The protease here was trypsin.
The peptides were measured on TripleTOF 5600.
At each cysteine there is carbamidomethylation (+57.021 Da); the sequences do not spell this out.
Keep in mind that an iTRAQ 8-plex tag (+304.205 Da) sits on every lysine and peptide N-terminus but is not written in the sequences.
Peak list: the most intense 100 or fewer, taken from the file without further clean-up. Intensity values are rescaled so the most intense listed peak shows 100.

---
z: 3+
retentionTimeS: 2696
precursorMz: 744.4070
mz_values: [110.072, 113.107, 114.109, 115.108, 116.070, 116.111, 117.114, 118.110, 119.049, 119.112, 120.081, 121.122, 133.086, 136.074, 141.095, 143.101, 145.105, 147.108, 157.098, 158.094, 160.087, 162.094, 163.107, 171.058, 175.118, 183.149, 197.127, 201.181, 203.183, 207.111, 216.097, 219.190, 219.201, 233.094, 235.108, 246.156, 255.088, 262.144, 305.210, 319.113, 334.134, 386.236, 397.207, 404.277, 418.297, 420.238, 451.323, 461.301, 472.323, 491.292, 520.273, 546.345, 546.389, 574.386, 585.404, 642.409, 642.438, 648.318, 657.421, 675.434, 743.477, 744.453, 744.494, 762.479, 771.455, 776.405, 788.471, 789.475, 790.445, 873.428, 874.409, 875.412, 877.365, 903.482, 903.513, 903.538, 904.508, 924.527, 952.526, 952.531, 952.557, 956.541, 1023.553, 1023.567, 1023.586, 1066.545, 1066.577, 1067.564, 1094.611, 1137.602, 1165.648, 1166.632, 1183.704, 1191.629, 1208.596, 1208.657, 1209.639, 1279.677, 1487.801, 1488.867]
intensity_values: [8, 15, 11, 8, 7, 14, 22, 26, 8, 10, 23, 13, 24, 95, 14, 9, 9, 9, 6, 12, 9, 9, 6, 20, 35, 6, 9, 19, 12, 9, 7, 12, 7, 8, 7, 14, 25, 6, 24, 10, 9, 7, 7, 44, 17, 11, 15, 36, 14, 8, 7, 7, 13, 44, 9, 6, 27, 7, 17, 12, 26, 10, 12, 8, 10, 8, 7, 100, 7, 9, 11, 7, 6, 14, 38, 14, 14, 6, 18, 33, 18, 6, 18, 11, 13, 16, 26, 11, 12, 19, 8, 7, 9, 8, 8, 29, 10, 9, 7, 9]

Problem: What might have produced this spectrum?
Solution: VGLTNYAAAYCTGLLLAR, probability 99%

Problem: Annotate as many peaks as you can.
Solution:
mz,ion
113.107,tag reporter
114.109,tag reporter
115.108,tag reporter
116.111,tag reporter
117.114,tag reporter
118.110,tag reporter
119.112,tag reporter
121.122,tag reporter
136.074,imm. Y
158.094,y_1-NH3
175.118,y_1
207.111,internal YA-CO
216.097,internal TN
235.108,internal YA
246.156,y_2
305.210,cleaved tag
404.277,b_1
461.301,b_2
472.323,y_4
546.389,a_3
574.386,b_3
585.404,y_5
642.438,y_6
657.421,b_4-H2O
675.434,b_4
771.455,b_5-H2O
789.475,b_5
903.513,y_8
952.531,b_6
1023.586,b_7
1066.577,y_9
1094.611,b_8
1137.602,y_10
1165.648,b_9
1191.629,y_11-NH3
1208.657,y_11
1279.677,y_12

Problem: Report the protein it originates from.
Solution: Large ribosomal subunit protein uL18 (Rpl5, P47962), residues 90 to 107.

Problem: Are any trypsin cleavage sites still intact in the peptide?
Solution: No site was missed.

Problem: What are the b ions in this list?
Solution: b1, b2, b3, b4, b5, b6, b7, b8 and b9.

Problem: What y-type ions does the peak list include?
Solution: y1, y2, y4, y5, y6, y8, y9, y10, y11 and y12.